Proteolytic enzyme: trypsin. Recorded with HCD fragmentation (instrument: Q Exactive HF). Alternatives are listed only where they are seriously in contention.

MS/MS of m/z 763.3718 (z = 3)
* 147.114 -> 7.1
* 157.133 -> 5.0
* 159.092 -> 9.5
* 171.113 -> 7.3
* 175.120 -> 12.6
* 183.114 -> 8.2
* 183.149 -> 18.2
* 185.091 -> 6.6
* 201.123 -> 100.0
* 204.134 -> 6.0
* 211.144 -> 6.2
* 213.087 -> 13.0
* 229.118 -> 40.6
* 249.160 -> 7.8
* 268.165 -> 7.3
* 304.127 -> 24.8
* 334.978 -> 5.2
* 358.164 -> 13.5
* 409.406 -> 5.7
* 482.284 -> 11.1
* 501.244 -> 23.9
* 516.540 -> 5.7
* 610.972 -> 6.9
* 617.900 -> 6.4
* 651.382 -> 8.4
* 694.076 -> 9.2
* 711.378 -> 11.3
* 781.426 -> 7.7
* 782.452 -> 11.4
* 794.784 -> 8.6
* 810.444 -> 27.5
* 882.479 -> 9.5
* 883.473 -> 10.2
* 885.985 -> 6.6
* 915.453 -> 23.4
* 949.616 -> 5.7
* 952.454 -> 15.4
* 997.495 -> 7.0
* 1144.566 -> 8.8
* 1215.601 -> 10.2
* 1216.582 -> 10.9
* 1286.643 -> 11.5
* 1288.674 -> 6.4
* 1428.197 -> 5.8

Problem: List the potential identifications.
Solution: DLETPPYWAAFDTGLEHLGR, 0.99

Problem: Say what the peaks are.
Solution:
ion	m/z
Imm-W	159.092
int. GL	171.113
y1	175.120
a2	201.123
b2	229.118
b3	358.164
y4	482.284
y7	781.426
y8	882.479
y16^2	915.453
y9	997.495
y10	1144.566
y11	1215.601
y12	1286.643

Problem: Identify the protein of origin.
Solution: procollagen-proline 3-dioxygenase (P3H3, A0AAA9T1J2), residues 202 to 221.

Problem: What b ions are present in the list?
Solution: b2 and b3.

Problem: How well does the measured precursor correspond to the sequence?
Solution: Calculation gives m/z 763.3709, hence an error of +1.1 ppm.